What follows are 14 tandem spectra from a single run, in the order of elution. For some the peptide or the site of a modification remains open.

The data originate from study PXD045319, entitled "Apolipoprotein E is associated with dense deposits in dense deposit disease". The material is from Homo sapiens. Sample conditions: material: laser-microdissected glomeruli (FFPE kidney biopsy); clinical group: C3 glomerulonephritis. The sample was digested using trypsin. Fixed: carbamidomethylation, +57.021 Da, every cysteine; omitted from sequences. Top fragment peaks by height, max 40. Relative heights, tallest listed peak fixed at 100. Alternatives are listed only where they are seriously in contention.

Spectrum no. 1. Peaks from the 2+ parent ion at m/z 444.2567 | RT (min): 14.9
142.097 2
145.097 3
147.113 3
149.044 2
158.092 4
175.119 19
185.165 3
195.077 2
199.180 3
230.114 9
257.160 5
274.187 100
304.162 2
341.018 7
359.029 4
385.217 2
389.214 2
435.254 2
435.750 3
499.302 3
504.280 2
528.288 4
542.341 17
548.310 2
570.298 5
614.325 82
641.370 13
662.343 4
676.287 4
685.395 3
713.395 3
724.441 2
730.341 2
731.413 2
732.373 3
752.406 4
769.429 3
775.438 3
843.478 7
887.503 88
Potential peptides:
* TQLRDVR (95%)
Modified residues: none
Molecular formula: C36H66N14O12
Error: +0.4 ppm
Explained intensity: 79%
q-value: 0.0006
From protein: Laminin subunit alpha-5 (LAMA5, O15230)
What each peak is:
142.097 2 unassigned
145.097 3 unassigned
147.113 3 unassigned
149.044 2 unassigned
158.092 4 y1-17
175.119 19 y1
185.165 3 unassigned
195.077 2 unassigned
199.180 3 unassigned
230.114 9 b2
257.160 5 y2-17
274.187 100 y2
304.162 2 unassigned
341.018 7 unassigned
359.029 4 unassigned
385.217 2 y6-17^2
389.214 2 y3
435.254 2 p-18^2
435.750 3 unassigned
499.302 3 b4
504.280 2 unassigned
528.288 4 y4-17
542.341 17 unassigned
548.310 2 unassigned
570.298 5 unassigned
614.325 82 b5
641.370 13 y5-17
662.343 4 unassigned
676.287 4 unassigned
685.395 3 a6
713.395 3 b6
724.441 2 unassigned
730.341 2 unassigned
731.413 2 unassigned
732.373 3 unassigned
752.406 4 unassigned
769.429 3 y6-17
775.438 3 unassigned
843.478 7 unassigned
887.503 88 p

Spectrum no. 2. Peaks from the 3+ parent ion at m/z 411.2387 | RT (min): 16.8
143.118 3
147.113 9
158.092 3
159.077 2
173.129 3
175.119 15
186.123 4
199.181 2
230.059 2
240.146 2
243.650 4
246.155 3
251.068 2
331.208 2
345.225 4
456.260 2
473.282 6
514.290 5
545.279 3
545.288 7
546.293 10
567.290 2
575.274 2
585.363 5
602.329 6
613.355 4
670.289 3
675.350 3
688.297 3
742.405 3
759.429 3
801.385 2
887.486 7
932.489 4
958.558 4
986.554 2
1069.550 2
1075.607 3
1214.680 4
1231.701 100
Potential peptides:
* ARRFVEQVAR (99%)
Modified residues: none
Molecular formula: C53H90N20O14
Error: -0.2 ppm
Explained intensity: 65%
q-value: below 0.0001
From protein: Collagen alpha-2(VI) chain (COL6A2, P12110)
What each peak is:
143.118 3 unassigned
147.113 9 unassigned
158.092 3 y1-17
159.077 2 unassigned
173.129 3 unassigned
175.119 15 y1
186.123 4 unassigned
199.181 2 unassigned
230.059 2 unassigned
240.146 2 unassigned
243.650 4 unassigned
246.155 3 y2
251.068 2 unassigned
331.208 2 unassigned
345.225 4 y3
456.260 2 y4-17
473.282 6 y4
514.290 5 b4-17
545.279 3 unassigned
545.288 7 unassigned
546.293 10 unassigned
567.290 2 unassigned
575.274 2 unassigned
585.363 5 unassigned
602.329 6 y5
613.355 4 b5-17
670.289 3 unassigned
675.350 3 unassigned
688.297 3 unassigned
742.405 3 b6-17
759.429 3 b6
801.385 2 unassigned
887.486 7 b7
932.489 4 unassigned
958.558 4 a8
986.554 2 b8
1069.550 2 unassigned
1075.607 3 unassigned
1214.680 4 unassigned
1231.701 100 p

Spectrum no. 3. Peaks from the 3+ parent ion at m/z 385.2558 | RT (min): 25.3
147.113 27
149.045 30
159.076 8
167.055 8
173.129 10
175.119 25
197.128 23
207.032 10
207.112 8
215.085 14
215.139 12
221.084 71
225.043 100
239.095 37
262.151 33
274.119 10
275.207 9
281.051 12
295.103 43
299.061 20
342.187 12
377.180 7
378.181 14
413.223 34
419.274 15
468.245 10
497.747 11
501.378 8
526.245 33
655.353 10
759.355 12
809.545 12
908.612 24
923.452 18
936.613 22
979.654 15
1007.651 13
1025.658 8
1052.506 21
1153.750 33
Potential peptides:
* RANRILLVAK (90%)
Modified residues: none
Molecular formula: C51H96N18O12
Error: +0.1 ppm
Explained intensity: 19%
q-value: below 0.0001
From protein: Vinculin (VCL, P18206)
What each peak is:
147.113 27 y1
149.045 30 unassigned
159.076 8 unassigned
167.055 8 unassigned
173.129 10 unassigned
175.119 25 unassigned
197.128 23 unassigned
207.032 10 unassigned
207.112 8 unassigned
215.085 14 unassigned
215.139 12 unassigned
221.084 71 unassigned
225.043 100 unassigned
239.095 37 unassigned
262.151 33 unassigned
274.119 10 unassigned
275.207 9 unassigned
281.051 12 unassigned
295.103 43 unassigned
299.061 20 unassigned
342.187 12 b3
377.180 7 unassigned
378.181 14 unassigned
413.223 34 unassigned
419.274 15 b7^2
468.245 10 unassigned
497.747 11 unassigned
501.378 8 unassigned
526.245 33 unassigned
655.353 10 unassigned
759.355 12 unassigned
809.545 12 unassigned
908.612 24 a8
923.452 18 unassigned
936.613 22 b8
979.654 15 a9
1007.651 13 b9
1025.658 8 unassigned
1052.506 21 unassigned
1153.750 33 p

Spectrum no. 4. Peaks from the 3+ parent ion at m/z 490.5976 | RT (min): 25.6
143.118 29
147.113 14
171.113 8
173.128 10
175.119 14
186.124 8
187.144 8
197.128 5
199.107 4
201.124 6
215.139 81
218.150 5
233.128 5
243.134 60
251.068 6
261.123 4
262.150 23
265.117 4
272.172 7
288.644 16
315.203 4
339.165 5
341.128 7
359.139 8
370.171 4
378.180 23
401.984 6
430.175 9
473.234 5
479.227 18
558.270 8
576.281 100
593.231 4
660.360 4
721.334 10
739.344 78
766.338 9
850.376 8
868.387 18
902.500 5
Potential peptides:
* GIEPTGNMVKQPAK (90%)
Modified residues: none
Molecular formula: C63H108N18O20S
Error: +0.1 ppm
Explained intensity: 10%
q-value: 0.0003
From protein: Filamin-B (FLNB, O75369)
What each peak is:
143.118 29 a2
147.113 14 y1
171.113 8 b2
173.128 10 unassigned
175.119 14 unassigned
186.124 8 unassigned
187.144 8 unassigned
197.128 5 unassigned
199.107 4 unassigned
201.124 6 y2-17
215.139 81 unassigned
218.150 5 y2
233.128 5 unassigned
243.134 60 unassigned
251.068 6 unassigned
261.123 4 unassigned
262.150 23 unassigned
265.117 4 unassigned
272.172 7 unassigned
288.644 16 unassigned
315.203 4 y3
339.165 5 unassigned
341.128 7 unassigned
359.139 8 unassigned
370.171 4 unassigned
378.180 23 unassigned
401.984 6 unassigned
430.175 9 unassigned
473.234 5 unassigned
479.227 18 unassigned
558.270 8 unassigned
576.281 100 unassigned
593.231 4 unassigned
660.360 4 unassigned
721.334 10 unassigned
739.344 78 unassigned
766.338 9 unassigned
850.376 8 unassigned
868.387 18 unassigned
902.500 5 unassigned
Looks chimeric with: LEYPTCAK/2 at m/z 491.24, with b2 = 243.134; y3 = 378.180; y4 = 479.227; y5 = 576.281; y6 = 739.344; y7 = 868.387

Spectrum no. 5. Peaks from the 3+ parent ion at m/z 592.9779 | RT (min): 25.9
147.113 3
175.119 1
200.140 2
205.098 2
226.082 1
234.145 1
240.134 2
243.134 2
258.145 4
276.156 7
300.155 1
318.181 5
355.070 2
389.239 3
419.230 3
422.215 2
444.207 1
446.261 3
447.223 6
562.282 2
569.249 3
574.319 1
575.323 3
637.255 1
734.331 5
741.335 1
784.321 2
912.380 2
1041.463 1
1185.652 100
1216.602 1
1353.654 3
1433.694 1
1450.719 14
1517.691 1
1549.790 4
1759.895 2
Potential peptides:
* QVVPHERQPGTEMLR (90%)
Modified residues: none
Molecular formula: C75H125N25O23S
Error: +1.0 ppm
Explained intensity: 13%
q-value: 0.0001
From protein: Laminin subunit alpha-5 (LAMA5, O15230)
What each peak is:
147.113 3 unassigned
175.119 1 y1
200.140 2 a2
205.098 2 unassigned
226.082 1 unassigned
234.145 1 unassigned
240.134 2 unassigned
243.134 2 unassigned
258.145 4 unassigned
276.156 7 unassigned
300.155 1 unassigned
318.181 5 unassigned
355.070 2 unassigned
389.239 3 unassigned
419.230 3 unassigned
422.215 2 unassigned
444.207 1 unassigned
446.261 3 unassigned
447.223 6 unassigned
562.282 2 unassigned
569.249 3 unassigned
574.319 1 unassigned
575.323 3 unassigned
637.255 1 unassigned
734.331 5 unassigned
741.335 1 unassigned
784.321 2 unassigned
912.380 2 unassigned
1041.463 1 unassigned
1185.652 100 unassigned
1216.602 1 y10
1353.654 3 y11
1433.694 1 y12-17
1450.719 14 y12
1517.691 1 unassigned
1549.790 4 y13
1759.895 2 unassigned
Looks chimeric with: HQGVM(+15.99)VGMGQKDSYVGDEAQSK/4 at m/z 592.52, with y1 = 147.113; y2 = 234.145; b4 = 422.215; y5 = 562.282; b5 = 569.249; y7 = 734.331; b10 = 1041.463

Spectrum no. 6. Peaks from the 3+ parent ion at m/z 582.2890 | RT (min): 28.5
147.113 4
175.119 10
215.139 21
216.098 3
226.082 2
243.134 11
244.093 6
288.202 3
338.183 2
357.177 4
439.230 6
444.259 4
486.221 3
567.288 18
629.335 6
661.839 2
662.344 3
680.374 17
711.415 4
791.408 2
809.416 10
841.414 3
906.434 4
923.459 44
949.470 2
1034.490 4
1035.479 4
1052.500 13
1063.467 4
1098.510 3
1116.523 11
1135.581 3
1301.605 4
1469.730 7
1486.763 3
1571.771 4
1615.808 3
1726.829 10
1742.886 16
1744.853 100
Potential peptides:
* EEFWRRPDGQPATR (90%)
Modified residues: none
Molecular formula: C76H113N25O23
Error: +0.6 ppm
Explained intensity: 42%
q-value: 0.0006
From protein: Basement membrane-specific heparan sulfate proteoglycan core protein (HSPG2, P98160)
What each peak is:
147.113 4 unassigned
175.119 10 y1
215.139 21 unassigned
216.098 3 unassigned
226.082 2 unassigned
243.134 11 unassigned
244.093 6 unassigned
288.202 3 unassigned
338.183 2 unassigned
357.177 4 unassigned
439.230 6 unassigned
444.259 4 y4
486.221 3 unassigned
567.288 18 unassigned
629.335 6 y6
661.839 2 y11-17^2
662.344 3 y11-17^2 13C
680.374 17 unassigned
711.415 4 unassigned
791.408 2 unassigned
809.416 10 unassigned
841.414 3 y8
906.434 4 unassigned
923.459 44 unassigned
949.470 2 unassigned
1034.490 4 unassigned
1035.479 4 unassigned
1052.500 13 unassigned
1063.467 4 unassigned
1098.510 3 b8-18
1116.523 11 b8
1135.581 3 unassigned
1301.605 4 b10
1469.730 7 y12-17
1486.763 3 y12
1571.771 4 unassigned
1615.808 3 y13
1726.829 10 unassigned
1742.886 16 unassigned
1744.853 100 p

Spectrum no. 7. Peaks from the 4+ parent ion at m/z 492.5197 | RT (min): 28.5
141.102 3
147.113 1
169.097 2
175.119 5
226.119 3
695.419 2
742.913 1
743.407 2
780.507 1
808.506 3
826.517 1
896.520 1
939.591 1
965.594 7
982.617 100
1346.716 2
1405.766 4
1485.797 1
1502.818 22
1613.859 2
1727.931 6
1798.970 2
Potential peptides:
* APAPQPPSLPDRSPRPQR (90%)
Modified residues: none
Molecular formula: C85H139N29O25
Error: +0.0 ppm
Explained intensity: 30%
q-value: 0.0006
From protein: Synaptopodin (SYNPO, Q8N3V7)
What each peak is:
141.102 3 a2
147.113 1 unassigned
169.097 2 b2
175.119 5 y1
226.119 3 unassigned
695.419 2 unassigned
742.913 1 y13-18^2
743.407 2 y13-17^2
780.507 1 unassigned
808.506 3 unassigned
826.517 1 unassigned
896.520 1 y7
939.591 1 unassigned
965.594 7 unassigned
982.617 100 unassigned
1346.716 2 unassigned
1405.766 4 y12
1485.797 1 y13-17
1502.818 22 y13
1613.859 2 y14-17
1727.931 6 y15
1798.970 2 y16

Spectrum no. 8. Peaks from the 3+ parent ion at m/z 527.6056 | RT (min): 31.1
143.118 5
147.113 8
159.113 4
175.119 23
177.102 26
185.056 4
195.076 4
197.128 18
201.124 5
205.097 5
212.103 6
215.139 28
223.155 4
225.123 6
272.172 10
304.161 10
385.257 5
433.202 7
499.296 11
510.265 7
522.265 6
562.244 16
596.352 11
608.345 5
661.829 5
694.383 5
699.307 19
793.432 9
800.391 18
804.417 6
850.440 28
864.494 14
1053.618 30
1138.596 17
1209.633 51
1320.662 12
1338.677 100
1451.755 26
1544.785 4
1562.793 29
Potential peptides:
* ELEALRVAHEEER (99%)
Modified residues: none
Molecular formula: C66H109N21O24
Error: -0.3 ppm
Explained intensity: 55%
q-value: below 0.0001
From protein: Nestin (NES, P48681)
What each peak is:
143.118 5 unassigned
147.113 8 unassigned
159.113 4 unassigned
175.119 23 y1
177.102 26 unassigned
185.056 4 unassigned
195.076 4 unassigned
197.128 18 unassigned
201.124 5 unassigned
205.097 5 unassigned
212.103 6 unassigned
215.139 28 a2
223.155 4 unassigned
225.123 6 b2-18
272.172 10 unassigned
304.161 10 y2
385.257 5 unassigned
433.202 7 y3
499.296 11 unassigned
510.265 7 unassigned
522.265 6 unassigned
562.244 16 y4
596.352 11 unassigned
608.345 5 unassigned
661.829 5 unassigned
694.383 5 b6-18
699.307 19 y5
793.432 9 unassigned
800.391 18 unassigned
804.417 6 unassigned
850.440 28 unassigned
864.494 14 b8-18
1053.618 30 unassigned
1138.596 17 y9
1209.633 51 y10
1320.662 12 y11-18
1338.677 100 y11
1451.755 26 y12
1544.785 4 unassigned
1562.793 29 unassigned

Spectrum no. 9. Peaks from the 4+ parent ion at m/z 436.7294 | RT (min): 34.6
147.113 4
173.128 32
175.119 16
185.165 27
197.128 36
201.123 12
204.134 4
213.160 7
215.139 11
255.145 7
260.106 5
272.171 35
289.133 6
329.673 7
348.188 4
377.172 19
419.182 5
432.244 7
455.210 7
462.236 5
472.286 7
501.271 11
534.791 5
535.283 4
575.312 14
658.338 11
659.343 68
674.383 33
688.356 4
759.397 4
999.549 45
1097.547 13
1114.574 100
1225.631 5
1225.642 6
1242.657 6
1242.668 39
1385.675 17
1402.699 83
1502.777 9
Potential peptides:
* EIVCKDGRWQSLPR (99%)
Modified residues: only the fixed ones
Molecular formula: C75H122N24O22S
Error: -0.1 ppm
Explained intensity: 63%
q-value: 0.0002
From protein: Complement factor H-related protein 5 (CFHR5, Q9BXR6)
What each peak is:
147.113 4 unassigned
173.128 32 SL-28 internal
175.119 16 y1
185.165 27 IV-28 internal
197.128 36 unassigned
201.123 12 SL internal
204.134 4 unassigned
213.160 7 IV internal
215.139 11 a2
255.145 7 y2-17
260.106 5 VC internal
272.171 35 y2
289.133 6 CK internal
329.673 7 unassigned
348.188 4 unassigned
377.172 19 unassigned
419.182 5 unassigned
432.244 7 unassigned
455.210 7 unassigned
462.236 5 unassigned
472.286 7 y4
501.271 11 unassigned
534.791 5 unassigned
535.283 4 unassigned
575.312 14 unassigned
658.338 11 unassigned
659.343 68 unassigned
674.383 33 unassigned
688.356 4 unassigned
759.397 4 unassigned
999.549 45 y8
1097.547 13 y9-17
1114.574 100 y9
1225.631 5 unassigned
1225.642 6 y10-17
1242.657 6 unassigned
1242.668 39 y10
1385.675 17 y11-17
1402.699 83 y11
1502.777 9 unassigned

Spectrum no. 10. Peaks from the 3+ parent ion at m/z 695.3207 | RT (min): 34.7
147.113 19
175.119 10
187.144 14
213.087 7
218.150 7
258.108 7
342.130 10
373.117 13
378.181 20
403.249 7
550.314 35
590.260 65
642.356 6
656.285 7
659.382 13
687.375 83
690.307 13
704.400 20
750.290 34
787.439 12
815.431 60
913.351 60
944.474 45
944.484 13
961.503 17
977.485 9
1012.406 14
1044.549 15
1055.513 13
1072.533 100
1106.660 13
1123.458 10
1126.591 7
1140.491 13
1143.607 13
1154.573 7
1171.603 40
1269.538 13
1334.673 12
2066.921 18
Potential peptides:
* RFVFHQEQVYCPDCAK (99%)
Modified residues: only the fixed ones
Molecular formula: C92H134N26O26S2
Error: -0.1 ppm
Explained intensity: 78%
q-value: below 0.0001
What each peak is:
147.113 19 y1
175.119 10 unassigned
187.144 14 unassigned
213.087 7 PD internal
218.150 7 y2
258.108 7 QE internal
342.130 10 unassigned
373.117 13 CPD internal
378.181 20 y3
403.249 7 b3
550.314 35 b4
590.260 65 y5
642.356 6 unassigned
656.285 7 unassigned
659.382 13 a5
687.375 83 b5
690.307 13 unassigned
704.400 20 unassigned
750.290 34 y6
787.439 12 a6
815.431 60 b6
913.351 60 y7
944.474 45 b7
944.484 13 unassigned
961.503 17 unassigned
977.485 9 unassigned
1012.406 14 unassigned
1044.549 15 unassigned
1055.513 13 b8-17
1072.533 100 b8
1106.660 13 unassigned
1123.458 10 y9-17
1126.591 7 unassigned
1140.491 13 y9
1143.607 13 a9
1154.573 7 b9-17
1171.603 40 b9
1269.538 13 unassigned
1334.673 12 b10
2066.921 18 unassigned

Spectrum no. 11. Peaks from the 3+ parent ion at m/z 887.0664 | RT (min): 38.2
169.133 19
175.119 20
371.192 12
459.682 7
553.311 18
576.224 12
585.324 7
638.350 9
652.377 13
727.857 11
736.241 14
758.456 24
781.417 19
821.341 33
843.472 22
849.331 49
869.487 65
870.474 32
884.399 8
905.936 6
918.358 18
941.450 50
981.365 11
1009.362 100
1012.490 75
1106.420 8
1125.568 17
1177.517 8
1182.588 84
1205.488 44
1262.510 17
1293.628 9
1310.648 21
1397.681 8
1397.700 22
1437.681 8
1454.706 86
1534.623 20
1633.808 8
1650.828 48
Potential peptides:
* GSRCDCICPVGSQGLACEVSYRK (99%)
Modified residues: only the fixed ones
Molecular formula: C106H175N35O37S4
Error: +0.1 ppm
Explained intensity: 74%
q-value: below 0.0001
From protein: Complement component C8 beta chain (C8B, P07358)
What each peak is:
169.133 19 unassigned
175.119 20 unassigned
371.192 12 unassigned
459.682 7 unassigned
553.311 18 y4
576.224 12 b5
585.324 7 unassigned
638.350 9 unassigned
652.377 13 y5
727.857 11 y13^2
736.241 14 b6
758.456 24 unassigned
781.417 19 y6
821.341 33 a7
843.472 22 unassigned
849.331 49 b7
869.487 65 unassigned
870.474 32 unassigned
884.399 8 unassigned
905.936 6 y16^2
918.358 18 unassigned
941.450 50 y7
981.365 11 a8
1009.362 100 b8
1012.490 75 y8
1106.420 8 b9
1125.568 17 y9
1177.517 8 unassigned
1182.588 84 y10
1205.488 44 b10
1262.510 17 b11
1293.628 9 y11-17
1310.648 21 y11
1397.681 8 y12
1397.700 22 unassigned
1437.681 8 y13-17
1454.706 86 y13
1534.623 20 b14
1633.808 8 y15-17
1650.828 48 y15

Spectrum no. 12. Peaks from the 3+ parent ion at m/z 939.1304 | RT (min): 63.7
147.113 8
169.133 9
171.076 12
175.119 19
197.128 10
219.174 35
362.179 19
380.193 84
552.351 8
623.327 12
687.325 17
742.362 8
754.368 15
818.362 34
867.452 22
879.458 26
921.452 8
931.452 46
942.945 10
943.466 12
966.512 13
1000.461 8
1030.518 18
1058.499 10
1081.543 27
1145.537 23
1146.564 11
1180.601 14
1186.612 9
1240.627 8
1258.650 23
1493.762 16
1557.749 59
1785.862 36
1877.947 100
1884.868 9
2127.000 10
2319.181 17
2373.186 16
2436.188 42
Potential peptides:
* ELHPVLKNPDDPDTVDVIMHM(+15.99)LDR (90%)
Modified residues: oxidation on M21
Molecular formula: C121H195N33O40S2
Error: +0.5 ppm
Explained intensity: 63%
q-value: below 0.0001
From protein: Filaggrin-2 (FLG2, Q5D862)
What each peak is:
147.113 8 unassigned
169.133 9 PV-28 internal
171.076 12 unassigned
175.119 19 y1
197.128 10 PV internal
219.174 35 unassigned
362.179 19 b3-18
380.193 84 b3
552.351 8 PVLKN internal
623.327 12 y5-64
687.325 17 y5
742.362 8 unassigned
754.368 15 y6-64
818.362 34 y6
867.452 22 y7-64
879.458 26 unassigned
921.452 8 unassigned
931.452 46 y7
942.945 10 y16^2
943.466 12 unassigned
966.512 13 unassigned
1000.461 8 unassigned
1030.518 18 y8
1058.499 10 unassigned
1081.543 27 y9-64
1145.537 23 y9
1146.564 11 unassigned
1180.601 14 unassigned
1186.612 9 unassigned
1240.627 8 b11-18
1258.650 23 b11
1493.762 16 unassigned
1557.749 59 y13
1785.862 36 b16
1877.947 100 unassigned
1884.868 9 y16
2127.000 10 y18
2319.181 17 unassigned
2373.186 16 unassigned
2436.188 42 y21

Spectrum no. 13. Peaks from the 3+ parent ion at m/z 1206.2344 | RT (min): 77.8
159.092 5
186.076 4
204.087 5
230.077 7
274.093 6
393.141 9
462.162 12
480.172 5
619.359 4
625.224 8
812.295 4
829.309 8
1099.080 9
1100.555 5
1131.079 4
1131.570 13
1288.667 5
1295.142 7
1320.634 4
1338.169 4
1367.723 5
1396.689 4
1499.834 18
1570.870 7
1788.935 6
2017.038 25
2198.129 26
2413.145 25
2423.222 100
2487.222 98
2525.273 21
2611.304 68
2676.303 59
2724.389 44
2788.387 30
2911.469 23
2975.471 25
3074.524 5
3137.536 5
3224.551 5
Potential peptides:
* NDYSYWLSTPEPM(+15.99)PMSMAPITGENIRPFISR (65%)
* NDYSYWLSTPEPMPM(+15.99)SMAPITGENIRPFISR (15%)
* NDYSYWLSTPEPMPMSM(+15.99)APITGENIRPFISR (5%)
From protein: Collagen alpha-1(IV) chain (COL4A1, P02462)
What each peak is for the first candidate:
159.092 5 imm W
186.076 4 unassigned
204.087 5 unassigned
230.077 7 b2
274.093 6 unassigned
393.141 9 b3
462.162 12 b4-18
480.172 5 b4
619.359 4 y5
625.224 8 b5-18
812.295 4 b6-17
829.309 8 b6
1099.080 9 unassigned
1100.555 5 unassigned
1131.079 4 y20^2
1131.570 13 unassigned
1288.667 5 unassigned
1295.142 7 unassigned
1320.634 4 unassigned
1338.169 4 y24^2
1367.723 5 unassigned
1396.689 4 unassigned
1499.834 18 y13
1570.870 7 y14
1788.935 6 y16
2017.038 25 y18
2198.129 26 unassigned
2413.145 25 unassigned
2423.222 100 y22-64
2487.222 98 y22
2525.273 21 unassigned
2611.304 68 y24-64
2676.303 59 unassigned
2724.389 44 y25-64
2788.387 30 y25
2911.469 23 unassigned
2975.471 25 unassigned
3074.524 5 unassigned
3137.536 5 y27
3224.551 5 y28

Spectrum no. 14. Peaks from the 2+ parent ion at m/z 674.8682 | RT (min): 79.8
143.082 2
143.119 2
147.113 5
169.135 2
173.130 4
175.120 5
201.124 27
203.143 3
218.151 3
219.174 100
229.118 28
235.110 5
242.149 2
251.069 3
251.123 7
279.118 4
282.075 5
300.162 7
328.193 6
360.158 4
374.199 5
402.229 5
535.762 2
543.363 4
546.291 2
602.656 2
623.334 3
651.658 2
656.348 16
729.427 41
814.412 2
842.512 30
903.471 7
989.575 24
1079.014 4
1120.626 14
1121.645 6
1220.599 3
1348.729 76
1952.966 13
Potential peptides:
* VEMFLGELLAAR (99%)
Modified residues: none
Molecular formula: C61H101N15O17S
Error: -0.2 ppm
Explained intensity: 55%
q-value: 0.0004
From protein: Nesprin-1 (SYNE1, Q8NF91)
What each peak is:
143.082 2 unassigned
143.119 2 unassigned
147.113 5 unassigned
169.135 2 unassigned
173.130 4 unassigned
175.120 5 y1
201.124 27 a2
203.143 3 unassigned
218.151 3 unassigned
219.174 100 unassigned
229.118 28 b2
235.110 5 unassigned
242.149 2 unassigned
251.069 3 unassigned
251.123 7 unassigned
279.118 4 unassigned
282.075 5 unassigned
300.162 7 y3-17
328.193 6 y6-17^2
360.158 4 b3
374.199 5 unassigned
402.229 5 unassigned
535.762 2 unassigned
543.363 4 y5
546.291 2 unassigned
602.656 2 unassigned
623.334 3 unassigned
651.658 2 unassigned
656.348 16 unassigned
729.427 41 y7
814.412 2 unassigned
842.512 30 y8
903.471 7 unassigned
989.575 24 y9
1079.014 4 unassigned
1120.626 14 y10
1121.645 6 unassigned
1220.599 3 unassigned
1348.729 76 p
1952.966 13 unassigned